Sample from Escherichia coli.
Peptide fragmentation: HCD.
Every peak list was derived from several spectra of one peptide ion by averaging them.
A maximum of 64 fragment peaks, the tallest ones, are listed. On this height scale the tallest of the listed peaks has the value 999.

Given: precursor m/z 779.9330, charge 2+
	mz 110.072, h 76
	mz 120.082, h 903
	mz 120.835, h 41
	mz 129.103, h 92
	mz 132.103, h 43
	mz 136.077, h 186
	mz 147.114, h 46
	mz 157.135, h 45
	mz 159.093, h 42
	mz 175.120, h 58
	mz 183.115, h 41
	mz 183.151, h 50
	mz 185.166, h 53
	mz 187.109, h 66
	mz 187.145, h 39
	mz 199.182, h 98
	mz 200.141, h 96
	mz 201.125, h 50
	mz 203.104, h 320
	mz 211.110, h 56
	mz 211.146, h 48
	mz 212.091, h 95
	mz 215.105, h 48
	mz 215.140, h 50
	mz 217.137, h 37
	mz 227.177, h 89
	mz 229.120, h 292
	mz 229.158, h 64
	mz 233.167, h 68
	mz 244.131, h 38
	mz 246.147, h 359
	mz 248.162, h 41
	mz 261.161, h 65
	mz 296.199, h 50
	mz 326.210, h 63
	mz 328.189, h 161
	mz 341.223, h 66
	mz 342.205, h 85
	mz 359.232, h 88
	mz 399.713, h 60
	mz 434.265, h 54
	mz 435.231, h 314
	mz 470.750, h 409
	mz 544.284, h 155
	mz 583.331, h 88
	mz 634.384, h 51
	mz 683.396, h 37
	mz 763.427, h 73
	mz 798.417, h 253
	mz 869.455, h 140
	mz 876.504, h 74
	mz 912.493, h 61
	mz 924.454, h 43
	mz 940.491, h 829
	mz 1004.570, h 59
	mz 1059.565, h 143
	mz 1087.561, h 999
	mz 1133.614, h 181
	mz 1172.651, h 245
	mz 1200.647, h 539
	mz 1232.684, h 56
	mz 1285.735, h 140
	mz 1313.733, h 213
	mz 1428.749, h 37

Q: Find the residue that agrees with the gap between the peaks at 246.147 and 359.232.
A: Observed difference: 113.085. Matching residue: leucine or isoleucine (L/I). Residue mass: 113.084.

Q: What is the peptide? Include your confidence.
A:
#1 RLGGEVADAAFIINL (very high, 99%)

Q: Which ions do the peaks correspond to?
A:
- Imm-F, 120.082
- y1, 132.103
- internal-II-CO, 199.182
- internal-II, 227.177
- y2-NH3, 229.120
- internal-FI-CO, 233.167
- y2, 246.147
- internal-FI, 261.161
- y3-H2O, 341.223
- y3, 359.232
- b8 2+, 399.713
- b9 2+, 435.231
- b10 2+, 470.750
- b11 2+, 544.284
- b7, 683.396
- b8, 798.417
- b9, 869.455
- a10, 912.493
- b10, 940.491
- a11, 1059.565
- b11, 1087.561
- a12, 1172.651
- b12, 1200.647
- a13, 1285.735
- b13, 1313.733

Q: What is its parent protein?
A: Adenine phosphoribosyltransferase (apt, P69503), residues 144 to 158.

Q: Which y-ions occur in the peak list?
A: y1, y2 and y3.

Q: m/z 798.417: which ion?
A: The ion observed at m/z 798.417 is b8. It represents the first 8 residues (RLGGEVAD), charge 1+.

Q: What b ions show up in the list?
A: b7, b8, b9, b10, b11, b12 and b13.